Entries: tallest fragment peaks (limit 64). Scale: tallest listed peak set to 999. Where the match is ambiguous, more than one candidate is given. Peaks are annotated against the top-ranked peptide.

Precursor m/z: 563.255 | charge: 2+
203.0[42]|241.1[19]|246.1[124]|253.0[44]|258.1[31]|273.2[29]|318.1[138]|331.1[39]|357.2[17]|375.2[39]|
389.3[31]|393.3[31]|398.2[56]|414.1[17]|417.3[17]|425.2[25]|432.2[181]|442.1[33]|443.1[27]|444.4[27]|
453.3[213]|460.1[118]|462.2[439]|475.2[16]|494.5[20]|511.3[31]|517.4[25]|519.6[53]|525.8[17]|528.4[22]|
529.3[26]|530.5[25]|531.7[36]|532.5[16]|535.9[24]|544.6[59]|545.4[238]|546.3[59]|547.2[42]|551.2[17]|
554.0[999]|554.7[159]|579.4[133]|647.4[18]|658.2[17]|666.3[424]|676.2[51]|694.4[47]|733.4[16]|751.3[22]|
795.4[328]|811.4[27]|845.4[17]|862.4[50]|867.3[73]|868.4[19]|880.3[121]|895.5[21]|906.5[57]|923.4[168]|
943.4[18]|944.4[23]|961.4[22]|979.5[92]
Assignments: y2 +VK 246.1, y3 +E 375.2, y4 +G 432.2, y5 +F 579.4, y6 +S 666.3, y7 +E 795.4, y7^2+ 398.2, y8 +Q 923.4, y8^2+ 462.2, b2 +SD 203.0, b3 +Q 331.1, b4 +E 460.1, b5 +S 547.2, b6 +F 694.4, b7 +G 751.3, b8 +E 880.3, b9 +V 979.5, y8-H2O^2+ 453.3, b4-H2O 442.1, b5-H2O 529.3, b6-H2O 676.2, b8-H2O 862.4, b9-H2O 961.4, p-H2O^2+ 554.0
First choice: SDQESFGEVK
Posterior probability: 99%
Modified residues: none | Chemical formula: C47H72N12O20 | Monoisotopic mass: 1124.4986 Da | Backbone bonds with an ion: 8 of 9 | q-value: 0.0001 | Protein match: Uncharacterized protein YpgR (ypgR, P54169) | Residues: 96-105 | Species: Bacillus subtilis | Residues the ladder does not order: S1-D2

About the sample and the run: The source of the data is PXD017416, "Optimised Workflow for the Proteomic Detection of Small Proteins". Taxon: Bacillus subtilis subsp. subtilis str. 168. Sample details: strain: 168 trp+; material: cells; extract: trypsin digest; method: LTQ Orbitrap Elite, CID. The proteins were cleaved with trypsin. For these spectra the fragmentation method was CID. Fragment masses are of low resolution, good to about 0.5 m/z.